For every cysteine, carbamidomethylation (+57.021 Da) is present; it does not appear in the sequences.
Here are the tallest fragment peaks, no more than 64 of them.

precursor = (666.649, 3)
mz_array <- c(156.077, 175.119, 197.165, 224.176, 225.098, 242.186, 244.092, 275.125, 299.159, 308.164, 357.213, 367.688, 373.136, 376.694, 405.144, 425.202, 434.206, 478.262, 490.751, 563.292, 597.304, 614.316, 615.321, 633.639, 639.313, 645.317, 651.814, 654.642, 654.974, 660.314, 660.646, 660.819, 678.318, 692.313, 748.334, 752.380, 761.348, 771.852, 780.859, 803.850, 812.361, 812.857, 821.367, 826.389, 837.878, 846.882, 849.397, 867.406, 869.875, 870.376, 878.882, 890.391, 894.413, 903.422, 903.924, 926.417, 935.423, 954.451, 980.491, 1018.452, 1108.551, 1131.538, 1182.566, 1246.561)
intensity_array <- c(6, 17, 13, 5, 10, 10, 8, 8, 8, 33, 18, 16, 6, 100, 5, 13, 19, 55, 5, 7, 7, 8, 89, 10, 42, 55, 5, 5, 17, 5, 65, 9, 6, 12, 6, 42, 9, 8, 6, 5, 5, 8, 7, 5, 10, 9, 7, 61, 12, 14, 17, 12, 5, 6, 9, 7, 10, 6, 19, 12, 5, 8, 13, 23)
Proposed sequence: KLDQEM[Oxidation]EQLN[Deamidated]HHTTTR - 99%
Modifications: oxidation on M6 and deamidation on N10; Elemental formula: C81H132N26O31S; Share of listed intensity explained: 84%; Backbone bonds with an ion: 12 of 15; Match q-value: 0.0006; Organism: Homo sapiens
Peak annotations: y1 = 175.12; b2-18 = 224.18; b2 = 242.19; int(DQ) = 244.09; int(HH) = 275.13; y5-18^2 = 299.16; y5^2 = 308.16; b3 = 357.21; y6-18^2 = 367.69; int(DQE) = 373.14; y6^2 = 376.69; int(QEM[Oxidation]) = 405.14; y7-18^2 = 425.20; y7^2 = 434.21; y4 = 478.26; y8^2 = 490.75; b5 = 614.32; y5 = 615.32; precursor-64^3 = 645.32; precursor-18^3 = 660.65; b11^2 = 692.31; y12-18^2 = 748.33; y6 = 752.38; b6 = 761.35; y13-18^2 = 812.36; y13-17^2 = 812.86; y13^2 = 821.37; b7-64 = 826.39; y14-64^2 = 846.88; y7-18 = 849.40; y7 = 867.41; y14-18^2 = 869.88; y14-17^2 = 870.38; y14^2 = 878.88; b7 = 890.39; y15-64^2 = 903.42; y15-64^2+i = 903.92; y15-18^2 = 926.42; y15^2 = 935.42; b8-64 = 954.45; y8 = 980.49; b8 = 1018.45; y9 = 1108.55; b9 = 1131.54; b10-64 = 1182.57; b10 = 1246.56

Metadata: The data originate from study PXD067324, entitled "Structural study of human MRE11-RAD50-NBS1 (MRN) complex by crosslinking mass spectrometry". Species of origin: Homo sapiens. Recorded for this sample: material: purified recombinant MRN complex with ATM and DNA; strain: Expi293F (expression host); treatment: BS3 crosslinking with 80 bp dsDNA, ATP and ATM; extract: in-gel trypsin digest. Proteins were proteolysed with trypsin. Instrument = Orbitrap Exploris 480. Peaks come from MaxQuant's processed lists, in which most multiply charged fragments are given as 1+.